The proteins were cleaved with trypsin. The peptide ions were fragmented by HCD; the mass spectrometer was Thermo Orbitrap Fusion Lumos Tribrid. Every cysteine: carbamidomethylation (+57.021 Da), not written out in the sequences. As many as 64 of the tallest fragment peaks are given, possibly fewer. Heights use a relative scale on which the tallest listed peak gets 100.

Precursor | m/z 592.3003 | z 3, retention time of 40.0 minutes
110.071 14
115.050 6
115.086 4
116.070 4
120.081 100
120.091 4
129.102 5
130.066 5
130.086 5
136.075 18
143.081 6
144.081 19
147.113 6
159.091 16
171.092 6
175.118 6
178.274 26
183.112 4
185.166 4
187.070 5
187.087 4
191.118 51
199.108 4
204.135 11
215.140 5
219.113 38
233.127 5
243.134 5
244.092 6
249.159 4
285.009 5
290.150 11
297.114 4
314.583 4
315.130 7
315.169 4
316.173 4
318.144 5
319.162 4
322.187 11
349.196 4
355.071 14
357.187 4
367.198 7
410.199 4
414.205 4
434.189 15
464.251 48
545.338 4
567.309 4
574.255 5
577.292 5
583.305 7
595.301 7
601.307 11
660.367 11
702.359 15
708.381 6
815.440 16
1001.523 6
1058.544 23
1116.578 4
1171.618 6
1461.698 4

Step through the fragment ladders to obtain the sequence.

With m/z 592.3003 and charge 3+, the precursor has a neutral mass of 1773.879 Da.

Take water plus a proton (19.018) as the start and read the y series from the C-terminus:
y1 147.113: +128.095 = K
y2 204.135: +57.022 = G
y3 367.198: +163.063 = Y
y4 464.251: +97.053 = P
y5 601.307: +137.056 = H
y6 702.359: +101.052 = T
y7 815.440: +113.081 = L/I
y8 1001.523: +186.083 = W
y9 1058.544: +57.021 = G
y10 1171.618: +113.074 = L/I
Final y -> MH+: 603.27 = a gap, not read here

b series, read from the N-terminus, beginning at a proton (1.007):
b2 219.113: +218.106 = a gap, perhaps A + F
b3 290.150: +71.037 = A

Given the precursor mass, the b ion at 290.150 and the y ion at 1171.618 break bonds that are 314.13 apart: a gap, perhaps Q + W

Partial sequence: (218.106 Da)A(314.13 Da)LGWLTHPYGK. I and L are not distinguished.

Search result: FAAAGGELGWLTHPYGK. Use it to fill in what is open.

218.106 Da is FA, whose residues add up to 218.106.
314.13 Da is AGGE, whose residues add up to 314.123.
The peptide's calculated mass is 1773.884 Da.

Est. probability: 99%
Annotation: immonium H 110.071; GG internal 115.050; AA-CO internal 115.086; immonium F 120.081; y1-H2O 129.102; y1-NH3 130.086; immonium Y 136.075; AA internal 143.081; y1 147.113; immonium W 159.091; GE internal 187.070; a2 191.118; y2 204.135; LT internal 215.140; b2 219.113; EL internal 243.134; GGE internal 244.092; b3 290.150; AGGE internal 315.130; PYG internal 318.144; y3 367.198; y4 464.251; y5 601.307; y6 702.359; y7 815.440; y8 1001.523; y9 1058.544; y10 1171.618